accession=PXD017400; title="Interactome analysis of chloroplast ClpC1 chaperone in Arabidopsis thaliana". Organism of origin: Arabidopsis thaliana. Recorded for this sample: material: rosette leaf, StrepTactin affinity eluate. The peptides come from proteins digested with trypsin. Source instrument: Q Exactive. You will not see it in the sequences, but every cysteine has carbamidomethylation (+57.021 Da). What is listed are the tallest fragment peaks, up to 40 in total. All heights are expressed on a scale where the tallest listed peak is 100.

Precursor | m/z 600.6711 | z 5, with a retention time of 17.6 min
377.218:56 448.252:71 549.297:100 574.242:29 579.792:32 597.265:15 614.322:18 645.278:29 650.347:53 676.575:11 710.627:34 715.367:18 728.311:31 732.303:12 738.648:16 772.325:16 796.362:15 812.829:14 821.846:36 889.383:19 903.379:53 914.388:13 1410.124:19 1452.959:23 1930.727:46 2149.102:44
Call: HTFGMATEEEDKEHYPGSTTTTTATTR, 90%
Modified residues: none
Chemical formula: C125H191N35O49S
Share of listed intensity explained: 59%
Cleavages seen: 8 of 26
Observed mass: 2998.319 Da
Marked peaks:
377.218,y3+
448.252,y4+
549.297,y5+
650.347,y6+
574.242,b5+
645.278,b6+
821.846,b14++
903.379,b15++
728.311,b7-H2O+
812.829,b14-H2O++
597.265,p-NH3^5